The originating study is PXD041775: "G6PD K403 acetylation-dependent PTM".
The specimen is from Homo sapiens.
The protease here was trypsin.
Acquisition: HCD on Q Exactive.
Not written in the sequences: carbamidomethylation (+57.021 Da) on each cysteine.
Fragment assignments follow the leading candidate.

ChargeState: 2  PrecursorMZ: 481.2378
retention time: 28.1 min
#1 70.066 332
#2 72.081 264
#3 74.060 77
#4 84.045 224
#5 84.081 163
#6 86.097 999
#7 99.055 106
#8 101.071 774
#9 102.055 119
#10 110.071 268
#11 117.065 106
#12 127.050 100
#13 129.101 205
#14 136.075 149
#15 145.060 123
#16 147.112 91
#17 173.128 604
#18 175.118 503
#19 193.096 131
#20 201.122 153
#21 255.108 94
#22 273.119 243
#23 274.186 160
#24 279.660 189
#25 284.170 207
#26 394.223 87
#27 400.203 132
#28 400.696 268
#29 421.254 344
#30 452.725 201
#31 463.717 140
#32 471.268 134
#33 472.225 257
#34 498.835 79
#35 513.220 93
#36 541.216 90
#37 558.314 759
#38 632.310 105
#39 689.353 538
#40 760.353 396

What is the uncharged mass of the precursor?
960.461 Da, found by subtracting 1.00728 from the m/z and multiplying the difference by 2.

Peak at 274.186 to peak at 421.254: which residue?
Between the peaks lies a gap of 147.068, matching phenylalanine (F), for which the residue mass is 147.068.

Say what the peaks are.
175.118 -> y1, 274.186 -> y2, 421.254 -> y3, 558.314 -> y4, 279.660 -> y4^2, 689.353 -> y5, 452.725 -> y7^2, 145.060 -> b2, 273.119 -> b3, 541.216 -> b5, 400.696 -> y6-17^2, 127.050 -> b2-18, 255.108 -> b3-18, 117.065 -> a2, 513.220 -> a5, 472.225 -> parent-18^2, 72.081 -> immonium V, 84.045 -> immonium Q-17, 101.071 -> immonium Q, 110.071 -> immonium H

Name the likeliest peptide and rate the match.
GSQMHFVR (prob. 0.99)

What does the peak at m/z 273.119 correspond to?
At m/z 273.119 the ion is b3, which denotes the first 3 residues (GSQ), charge 1+.